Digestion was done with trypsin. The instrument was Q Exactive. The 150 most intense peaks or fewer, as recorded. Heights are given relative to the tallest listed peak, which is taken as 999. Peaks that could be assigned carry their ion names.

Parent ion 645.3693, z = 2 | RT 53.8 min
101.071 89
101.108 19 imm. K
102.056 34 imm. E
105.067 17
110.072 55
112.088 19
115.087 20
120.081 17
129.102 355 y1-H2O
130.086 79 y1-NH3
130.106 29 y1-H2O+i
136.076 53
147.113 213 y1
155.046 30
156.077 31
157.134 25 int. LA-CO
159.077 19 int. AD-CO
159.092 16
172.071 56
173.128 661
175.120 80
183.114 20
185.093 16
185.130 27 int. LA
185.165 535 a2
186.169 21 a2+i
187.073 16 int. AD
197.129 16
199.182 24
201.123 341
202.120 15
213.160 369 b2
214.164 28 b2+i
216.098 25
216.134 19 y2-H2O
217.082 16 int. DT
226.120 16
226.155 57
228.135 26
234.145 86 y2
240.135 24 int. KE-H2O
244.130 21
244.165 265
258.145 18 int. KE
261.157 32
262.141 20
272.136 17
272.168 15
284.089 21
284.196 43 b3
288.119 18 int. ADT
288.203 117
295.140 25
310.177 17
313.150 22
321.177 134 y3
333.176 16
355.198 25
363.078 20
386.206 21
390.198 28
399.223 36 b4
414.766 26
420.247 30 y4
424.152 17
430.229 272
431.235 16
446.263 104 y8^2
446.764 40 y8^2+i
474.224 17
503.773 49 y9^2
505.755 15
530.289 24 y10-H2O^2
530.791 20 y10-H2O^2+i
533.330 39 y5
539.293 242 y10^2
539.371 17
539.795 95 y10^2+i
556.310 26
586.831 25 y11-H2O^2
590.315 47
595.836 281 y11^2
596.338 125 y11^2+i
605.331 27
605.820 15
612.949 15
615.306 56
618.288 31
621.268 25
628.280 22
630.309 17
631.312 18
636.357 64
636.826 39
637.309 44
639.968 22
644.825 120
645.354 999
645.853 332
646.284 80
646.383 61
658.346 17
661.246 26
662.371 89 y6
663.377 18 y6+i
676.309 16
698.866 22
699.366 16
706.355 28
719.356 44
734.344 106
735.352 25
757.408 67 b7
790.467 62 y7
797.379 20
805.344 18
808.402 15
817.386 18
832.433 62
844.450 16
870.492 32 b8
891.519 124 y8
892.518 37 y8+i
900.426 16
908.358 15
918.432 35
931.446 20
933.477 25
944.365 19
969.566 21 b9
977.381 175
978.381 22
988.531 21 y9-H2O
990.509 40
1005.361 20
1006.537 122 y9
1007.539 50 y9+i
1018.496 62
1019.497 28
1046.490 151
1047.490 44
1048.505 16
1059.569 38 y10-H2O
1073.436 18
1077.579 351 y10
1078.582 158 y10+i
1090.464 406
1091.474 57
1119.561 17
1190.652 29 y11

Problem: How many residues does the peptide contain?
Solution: Number of residues: 12.

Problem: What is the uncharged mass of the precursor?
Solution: 1288.724 Da, where the mass equals 2 times (m/z − 1.00728).

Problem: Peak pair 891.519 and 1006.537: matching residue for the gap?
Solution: Difference 115.018, in line with aspartate (D) (residue mass 115.027).

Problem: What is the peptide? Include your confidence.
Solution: VLADTKELVSSK
Reliability: high

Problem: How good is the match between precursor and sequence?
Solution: Taking 645.3692 as the calculated m/z, the error equals +0.2 ppm.

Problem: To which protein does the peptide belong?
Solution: Perilipin-3 (PLIN3, O60664, Homo sapiens), residues 117 to 128.

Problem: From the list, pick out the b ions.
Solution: b2, b3, b4, b7, b8 and b9.

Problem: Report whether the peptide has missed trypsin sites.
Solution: missed=1; after K6.